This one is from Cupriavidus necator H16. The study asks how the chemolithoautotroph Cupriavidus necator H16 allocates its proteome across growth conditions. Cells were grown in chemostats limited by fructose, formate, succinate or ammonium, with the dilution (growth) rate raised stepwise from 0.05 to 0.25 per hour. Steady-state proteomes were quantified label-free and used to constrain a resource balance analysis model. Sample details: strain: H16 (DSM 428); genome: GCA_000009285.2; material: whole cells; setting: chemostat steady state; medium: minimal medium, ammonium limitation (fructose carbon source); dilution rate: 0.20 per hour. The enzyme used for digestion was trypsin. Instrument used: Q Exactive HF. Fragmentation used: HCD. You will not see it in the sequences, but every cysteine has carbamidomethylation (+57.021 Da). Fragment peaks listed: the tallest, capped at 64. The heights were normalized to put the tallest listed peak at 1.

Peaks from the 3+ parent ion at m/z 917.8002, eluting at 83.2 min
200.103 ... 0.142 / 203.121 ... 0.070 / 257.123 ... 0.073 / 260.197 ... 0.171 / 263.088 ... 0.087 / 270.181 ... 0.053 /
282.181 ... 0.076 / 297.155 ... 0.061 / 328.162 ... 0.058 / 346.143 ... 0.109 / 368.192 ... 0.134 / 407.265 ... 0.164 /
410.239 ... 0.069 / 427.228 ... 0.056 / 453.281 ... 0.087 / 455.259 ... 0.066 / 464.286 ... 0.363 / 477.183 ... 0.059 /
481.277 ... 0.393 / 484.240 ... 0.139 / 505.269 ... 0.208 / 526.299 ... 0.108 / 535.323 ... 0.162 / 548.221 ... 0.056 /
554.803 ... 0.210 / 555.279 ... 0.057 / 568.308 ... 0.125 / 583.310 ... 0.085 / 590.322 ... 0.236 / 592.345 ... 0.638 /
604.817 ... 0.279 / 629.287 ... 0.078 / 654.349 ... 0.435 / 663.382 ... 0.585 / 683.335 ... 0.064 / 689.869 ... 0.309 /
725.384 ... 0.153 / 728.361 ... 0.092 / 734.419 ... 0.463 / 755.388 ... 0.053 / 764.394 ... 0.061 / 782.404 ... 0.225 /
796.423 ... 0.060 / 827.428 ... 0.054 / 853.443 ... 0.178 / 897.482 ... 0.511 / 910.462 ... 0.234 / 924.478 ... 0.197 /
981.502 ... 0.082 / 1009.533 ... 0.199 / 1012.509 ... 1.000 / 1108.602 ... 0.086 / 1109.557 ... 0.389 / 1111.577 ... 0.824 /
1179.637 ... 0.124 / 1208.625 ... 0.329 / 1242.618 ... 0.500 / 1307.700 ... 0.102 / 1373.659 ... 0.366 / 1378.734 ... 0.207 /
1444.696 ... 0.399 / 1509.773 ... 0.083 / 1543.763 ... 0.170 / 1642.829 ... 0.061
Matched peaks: 260.20 -> y2 +IK | 407.27 -> y3 +F | 464.29 -> y4 +G | 535.32 -> y5 +A | 592.35 -> y6 +G | 663.38 -> y7 +A | 734.42 -> y8 +A | 897.48 -> y9 +Y | 1012.51 -> y10 +D | 1111.58 -> y11 +V | 1242.62 -> y12 +M | 1373.66 -> y13 +M | 1444.70 -> y14 +A | 1543.76 -> y15 +V | 1642.83 -> y16 +V | 200.10 -> b3 +GAA | 297.16 -> b4 +P | 368.19 -> b5 +A | 481.28 -> b6 +L | 568.31 -> b7 +S | 683.34 -> b8 +D | 782.40 -> b9 +V | 853.44 -> b10 +A | 924.48 -> b11 +A | 981.50 -> b12 +G | 1109.56 -> b13 +Q | 1208.63 -> b14 +V | 1307.70 -> b15 +V | 1378.73 -> b16 +A | 1509.77 -> b17 +M | 764.39 -> b9-H2O | 453.28 -> a6 | 257.12 -> internal AGQ | 263.09 -> internal MM | 270.18 -> internal VVA | 282.18 -> internal PAL | 328.16 -> internal AAGQ | 346.14 -> internal MVD | 477.18 -> internal MMVD | 484.24 -> internal PALSD | 583.31 -> internal PALSDV
Likeliest peptide: GAAPALSDVAAGQVVAMMVDYAAGAGFIK
Probability correct: 99%
Mods: none
Molecular formula: C122H195N31O37S2
Calculated monoisotopic mass: 2750.3772 Da
Precursor error: +0.6 ppm
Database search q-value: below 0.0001
Stretches of unproven order: G1-A3, I28-K29